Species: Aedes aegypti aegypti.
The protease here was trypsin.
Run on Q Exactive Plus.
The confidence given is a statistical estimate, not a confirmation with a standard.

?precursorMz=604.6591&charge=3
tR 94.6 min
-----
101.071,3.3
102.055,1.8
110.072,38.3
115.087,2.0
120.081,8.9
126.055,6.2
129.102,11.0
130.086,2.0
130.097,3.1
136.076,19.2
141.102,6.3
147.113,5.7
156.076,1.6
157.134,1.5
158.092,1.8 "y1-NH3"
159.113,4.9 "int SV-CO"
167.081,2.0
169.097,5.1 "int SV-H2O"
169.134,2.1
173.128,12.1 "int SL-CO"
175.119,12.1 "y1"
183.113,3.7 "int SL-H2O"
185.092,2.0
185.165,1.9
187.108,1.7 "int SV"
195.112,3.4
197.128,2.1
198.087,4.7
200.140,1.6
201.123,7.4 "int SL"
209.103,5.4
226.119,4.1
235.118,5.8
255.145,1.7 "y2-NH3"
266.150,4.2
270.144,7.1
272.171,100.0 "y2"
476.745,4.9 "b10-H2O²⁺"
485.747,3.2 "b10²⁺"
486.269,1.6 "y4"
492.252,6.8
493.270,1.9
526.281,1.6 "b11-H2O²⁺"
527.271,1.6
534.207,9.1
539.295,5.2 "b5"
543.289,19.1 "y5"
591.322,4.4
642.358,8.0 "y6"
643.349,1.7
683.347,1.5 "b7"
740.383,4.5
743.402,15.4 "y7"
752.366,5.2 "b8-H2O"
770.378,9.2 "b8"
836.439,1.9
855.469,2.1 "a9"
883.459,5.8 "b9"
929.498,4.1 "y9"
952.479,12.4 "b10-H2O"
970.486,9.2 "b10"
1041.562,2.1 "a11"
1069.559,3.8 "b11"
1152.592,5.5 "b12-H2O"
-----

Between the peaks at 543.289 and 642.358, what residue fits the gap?
The peaks are 99.069 apart, matching valine (V) with residue mass 99.068.

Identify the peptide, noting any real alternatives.
GRLPDGSSLSVTVGVDPR (near certain)

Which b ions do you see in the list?
b5, b7, b8, b9, b10 and b11.

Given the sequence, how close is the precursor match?
theoretical_mz=604.6585; error=+1.0 ppm.

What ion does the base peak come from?
m/z 272.171 = y2; the last 2 residues (PR), charge 1+.

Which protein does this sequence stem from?
AAEL003094-PA (AaeL_AAEL003094, Q17GD8), residues 183 to 200.